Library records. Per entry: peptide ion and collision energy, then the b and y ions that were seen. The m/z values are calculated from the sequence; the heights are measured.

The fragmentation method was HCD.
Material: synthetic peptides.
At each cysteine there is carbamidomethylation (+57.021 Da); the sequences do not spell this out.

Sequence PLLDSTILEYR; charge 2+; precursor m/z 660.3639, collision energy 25
[1109.5837,100] = y9+
[211.1441,61] = b2+
[996.4996,57] = y8+
[881.4727,28] = y7+
[439.2551,23] = b4+
[1222.6677,20] = y10+
[324.2282,19] = b3+
[580.3090,16] = y4+
[338.1823,16] = y2+
[794.4407,13] = y6+
[693.3930,11] = y5+
[467.2249,8] = y3+
[526.2871,5] = b5+
[627.3348,3] = b6+
[740.4189,3] = b7+
[982.5455,3] = b9+
[611.8375,3] = y10++
[175.1190,3] = y1+
[853.5029,3] = b8+
[555.2955,2] = y9++
[1145.6089,1] = b10+

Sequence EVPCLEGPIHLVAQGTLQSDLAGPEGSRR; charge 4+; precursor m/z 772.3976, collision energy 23
[953.4908,100] = y27+++
[772.3948,72] = y15++
[772.4005,72] = b14++
[921.4769,36] = y18++
[871.9426,26] = y17++
[787.0874,21] = y23+++
[867.7963,17] = y25+++
[229.1183,15] = b2+
[921.1398,15] = y26+++
[830.1016,13] = y24+++
[836.4241,11] = y16++
[978.0189,10] = y19++
[698.0347,9] = y20+++
[471.7594,7] = y9++
[1046.5483,4] = y20++
[743.8840,4] = y14++
[636.8182,3] = y12++
[1301.1908,3] = y25++
[693.3602,3] = y13++
[1180.1274,3] = y23++
[768.0803,3] = y22+++
[1151.6167,2] = y22++
[758.3904,2] = y7+
[971.4905,2] = b28+++
[175.1190,2] = y1+
[1244.6488,2] = y24++
[475.2736,1] = y4+
[238.1404,1] = y4++
[701.3689,1] = y6+
[599.2858,1] = b5+

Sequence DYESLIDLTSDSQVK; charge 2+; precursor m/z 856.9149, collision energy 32
[992.4895,100] = y9+
[1105.5735,78] = y10+
[279.0975,60] = b2+
[764.3785,49] = y7+
[663.3308,32] = y6+
[877.4625,31] = y8+
[408.1401,29] = b3+
[461.2718,26] = y4+
[1305.6897,26] = y12+
[495.1722,23] = b4+
[1218.6576,17] = y11+
[608.2562,13] = b5+
[576.2988,12] = y5+
[246.1812,8] = y2+
[147.1128,7] = y1+
[1434.7322,6] = y13+
[721.3403,6] = b6+
[374.2398,5] = y3+
[836.3672,3] = b7+
[949.4513,2] = b8+
[653.3484,1] = y12++

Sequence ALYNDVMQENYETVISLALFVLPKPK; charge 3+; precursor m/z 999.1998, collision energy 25
[1160.6346,100] = y20++
[1095.1145,50] = y19++
[469.3133,36] = y4+
[1031.0852,35] = y18++
[676.3301,30] = b6+
[577.2617,29] = b5+
[828.5342,28] = y7+
[1210.1689,23] = y21++
[185.1284,23] = b2+
[966.5638,22] = y17++
[1267.6824,22] = y22++
[582.3973,21] = y5+
[1324.7039,21] = y23++
[1012.6553,21] = y9+
[348.1918,21] = b3+
[1212.7715,20] = y11+
[244.1656,18] = y2+
[941.6182,15] = y8+
[681.4658,13] = y6+
[462.2347,12] = b4+
[807.3705,10] = b7+
[1125.7394,6] = y10+
[909.5424,6] = y16++
[1406.2355,6] = y24++
[1424.9240,5] = y13+
[1525.9716,4] = y14+
[828.0107,4] = y15++
[663.4314,3] = y12++
[606.8893,3] = y11++
[147.1128,2] = y1+

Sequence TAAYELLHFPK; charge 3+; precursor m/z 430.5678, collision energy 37
[244.1656,100] = y2+
[173.0921,97] = b2+
[391.2340,68] = y3+
[147.1128,46] = y1+
[641.3770,32] = y5+
[754.4610,30] = y6+
[528.2929,30] = y4+
[883.5036,25] = y7+
[244.1292,10] = b3+
[264.6501,8] = y4++
[407.1925,5] = b4+
[523.7871,4] = y8++
[1046.5669,4] = y8+
[442.2554,4] = y7++
[377.7342,3] = y6++
[321.1921,3] = y5++

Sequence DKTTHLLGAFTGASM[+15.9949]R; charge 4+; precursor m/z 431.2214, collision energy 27
[469.2587,100] = b9++
[409.1864,79] = y3+
[537.2449,76] = y5+
[480.2235,38] = y4+
[542.7929,32] = b10++
[937.5101,28] = b9+
[433.7402,14] = b8++
[621.8275,11] = b12++
[638.2927,10] = y6+
[322.1544,10] = y2+
[175.1190,10] = y1+
[319.6500,10] = y6++
[583.2834,9] = b5+
[240.6154,9] = y4++
[292.1454,8] = b5++
[205.0968,8] = y3++
[593.3168,6] = b11++
[269.1261,6] = y5++
[809.4516,5] = b7+
[348.6874,5] = b6++
[866.4730,5] = b8+
[696.3675,4] = b6+
[446.2245,4] = b4+
[244.1292,4] = b2+
[467.5771,3] = b14+++
[405.2294,3] = b7++
[173.0921,2] = b3++

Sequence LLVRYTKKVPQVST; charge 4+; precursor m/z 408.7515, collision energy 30
[120.0655,100] = y1+
[663.9164,44] = b11++
[227.1754,34] = b2+
[207.0975,20] = y2+
[442.9467,14] = b11+++
[501.8266,9] = b8++
[874.5509,8] = b7+
[599.8871,8] = b10++
[713.4507,6] = b12++
[504.9802,6] = b13+++
[746.4559,5] = b6+
[645.4083,4] = b5+
[1101.7142,4] = b9+
[494.2953,4] = y9++
[482.3449,3] = b4+
[475.9695,3] = b12+++
[1002.6459,2] = b8+
[241.6761,2] = b4++
[437.7791,2] = b7++

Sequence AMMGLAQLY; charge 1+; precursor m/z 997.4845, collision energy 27
[703.3266,100] = b7+
[575.2680,92] = b6+
[816.4106,85] = b8+
[504.2309,77] = b5+
[391.1468,42] = b4+
[182.0812,26] = y1+
[423.2238,24] = y3+
[295.1652,23] = y2+
[494.2609,14] = y4+
[795.4069,14] = y7+
[203.0849,10] = b2+
[664.3665,6] = y6+
[334.1254,5] = b3+
[607.3450,2] = y5+

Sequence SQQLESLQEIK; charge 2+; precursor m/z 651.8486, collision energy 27
[216.0979,100] = b2+
[846.4567,78] = y7+
[959.5408,72] = y8+
[1087.5994,68] = y9+
[344.1565,60] = b3+
[717.4141,54] = y6+
[147.1128,25] = y1+
[517.2980,22] = y4+
[389.2395,22] = y3+
[457.2405,22] = b4+
[260.1969,21] = y2+
[630.3821,17] = y5+
[544.3033,12] = y9++
[586.2831,9] = b5+
[1043.5004,5] = b9+
[673.3151,3] = b6+
[608.3326,3] = y10++
[786.3992,3] = b7+
[1156.5845,2] = b10+
[914.4578,1] = b8+
[423.7320,1] = y7++

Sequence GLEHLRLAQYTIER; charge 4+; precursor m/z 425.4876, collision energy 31
[509.7932,100] = b9++
[417.2456,95] = y3+
[304.1616,50] = y2+
[175.1190,39] = y1+
[518.2933,38] = y4+
[445.7640,25] = b8++
[1018.5792,16] = b9+
[591.3250,15] = b10++
[171.1128,11] = b2+
[890.5207,11] = b8+
[410.2454,10] = b7++
[353.7034,9] = b6++
[681.3566,6] = y5+
[437.2143,4] = b4+
[706.3995,3] = b6+
[259.6503,3] = y4++
[550.2984,3] = b5+
[209.1264,3] = y3++
[819.4835,3] = b7+
[428.2349,3] = b11+++
[467.2650,3] = y11+++
[575.3224,2] = y9++